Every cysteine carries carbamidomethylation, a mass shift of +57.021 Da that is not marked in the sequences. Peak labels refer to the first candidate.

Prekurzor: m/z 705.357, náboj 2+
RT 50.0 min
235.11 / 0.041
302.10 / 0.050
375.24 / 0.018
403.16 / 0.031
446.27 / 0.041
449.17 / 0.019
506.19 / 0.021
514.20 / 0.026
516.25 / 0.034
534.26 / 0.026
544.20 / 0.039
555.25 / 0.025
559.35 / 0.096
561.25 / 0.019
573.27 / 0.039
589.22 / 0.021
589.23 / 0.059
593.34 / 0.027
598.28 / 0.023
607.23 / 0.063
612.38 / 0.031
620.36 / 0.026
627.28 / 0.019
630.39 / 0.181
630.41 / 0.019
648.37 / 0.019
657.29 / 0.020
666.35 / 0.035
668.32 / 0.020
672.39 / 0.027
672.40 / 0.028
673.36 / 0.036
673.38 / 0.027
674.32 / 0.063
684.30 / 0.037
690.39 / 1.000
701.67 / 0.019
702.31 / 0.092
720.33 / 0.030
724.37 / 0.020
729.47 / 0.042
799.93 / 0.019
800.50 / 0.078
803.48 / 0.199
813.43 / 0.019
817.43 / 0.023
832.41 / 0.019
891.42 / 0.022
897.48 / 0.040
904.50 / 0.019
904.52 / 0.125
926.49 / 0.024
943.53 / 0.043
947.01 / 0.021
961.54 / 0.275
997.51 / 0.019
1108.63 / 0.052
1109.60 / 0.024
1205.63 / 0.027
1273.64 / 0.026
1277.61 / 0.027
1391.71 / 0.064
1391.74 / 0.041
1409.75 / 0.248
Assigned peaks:
375.24,y3 +SIR
446.27,y4 +A
593.34,y5 +F
690.39,y6 +P
803.48,y7 +I
904.52,y8 +T
961.54,y9 +G
1108.63,y10 +F
302.10,b3 +GQ(+0.98)D
449.17,b4 +F
506.19,b5 +G
607.23,b6 +T
720.33,b7 +I
672.39,y6-18
673.36,y6-17
943.53,y9-18
1205.63,y11-18
668.32,y12-17(2+)
589.23,b6-18
702.31,b7-18
Best match: GQ(+0.98)DFGTIPFASIR
Confidence in the match: fairly confident, 95%
Could also be: nothing close
Modified residues: deamidation on Q2
Formula: C64H96N16O20
Calculated monoisotopic mass: 1408.6987 Da
Matched intensity: 56%
Cleavages seen: 8 of 12
Measured neutral mass: 1408.699 Da
Order not shown by the fragments: G1-D3, S11-R13

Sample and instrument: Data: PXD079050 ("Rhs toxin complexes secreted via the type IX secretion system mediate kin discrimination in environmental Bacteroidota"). Sample origin: Chryseobacterium nematophagum. Sample conditions: material: culture supernatant (secreted proteins); time: overnight culture; extract: TCA precipitation. Proteolysis: trypsin. Tandem mass spectra were obtained on timsTOF HT.